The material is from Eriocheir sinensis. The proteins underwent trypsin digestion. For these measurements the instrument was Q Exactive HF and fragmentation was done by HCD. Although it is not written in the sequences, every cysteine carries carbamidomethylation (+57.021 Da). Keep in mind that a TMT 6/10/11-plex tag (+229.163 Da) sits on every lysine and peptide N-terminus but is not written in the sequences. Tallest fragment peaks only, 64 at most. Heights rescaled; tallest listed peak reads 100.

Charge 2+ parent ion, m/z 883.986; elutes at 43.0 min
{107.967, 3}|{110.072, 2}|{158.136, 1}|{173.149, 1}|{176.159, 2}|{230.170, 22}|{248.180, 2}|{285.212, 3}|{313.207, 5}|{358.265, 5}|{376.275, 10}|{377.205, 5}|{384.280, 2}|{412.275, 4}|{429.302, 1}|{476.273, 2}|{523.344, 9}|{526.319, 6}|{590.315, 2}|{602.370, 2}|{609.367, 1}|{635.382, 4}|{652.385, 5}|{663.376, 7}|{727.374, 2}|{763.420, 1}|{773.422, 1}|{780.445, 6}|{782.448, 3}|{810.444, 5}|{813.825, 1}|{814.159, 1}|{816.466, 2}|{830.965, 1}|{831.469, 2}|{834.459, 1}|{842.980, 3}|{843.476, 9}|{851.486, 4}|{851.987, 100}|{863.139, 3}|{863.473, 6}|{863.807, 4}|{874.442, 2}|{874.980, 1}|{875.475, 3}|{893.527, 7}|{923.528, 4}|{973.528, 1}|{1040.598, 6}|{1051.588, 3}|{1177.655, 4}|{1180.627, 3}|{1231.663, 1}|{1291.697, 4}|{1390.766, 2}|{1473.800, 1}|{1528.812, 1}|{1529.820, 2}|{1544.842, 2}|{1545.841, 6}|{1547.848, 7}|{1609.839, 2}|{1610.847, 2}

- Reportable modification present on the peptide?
  Yes, specifically oxidation on M1.

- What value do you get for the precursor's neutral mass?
  A neutral mass of 1765.957 Da follows from (m/z − 1.00728) × 2.

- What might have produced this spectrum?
  M[Oxidation]VNHFLQEFK
ID confidence: 0.99

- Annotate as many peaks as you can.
  imm H 110.072 | tag ion 230.170 | y(1)-H2O 358.265 | y(1) 376.275 | b(1) 377.205 | b(2)-CH4SO 412.275 | b(2) 476.273 | y(2) 523.344 | b(3)-CH4SO 526.319 | b(3) 590.315 | y(3) 652.385 | b(4)-CH4SO 663.376 | b(4) 727.374 | y(4)-NH3 763.420 | y(4) 780.445 | b(5)-CH4SO 810.444 | precursor-CH4SO++ 851.987 | b(5) 874.442 | precursor-H2O++ 874.980 | precursor-NH3++ 875.475 | y(5) 893.527 | b(6)-CH4SO 923.528 | y(6) 1040.598 | b(7)-CH4SO 1051.588 | y(7) 1177.655 | b(8)-CH4SO 1180.627 | y(8) 1291.697 | y(9) 1390.766

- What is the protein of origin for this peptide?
  Heat shock 70 kDa protein cognate 4 (HSP70, B5AMI7), residues 237 to 246.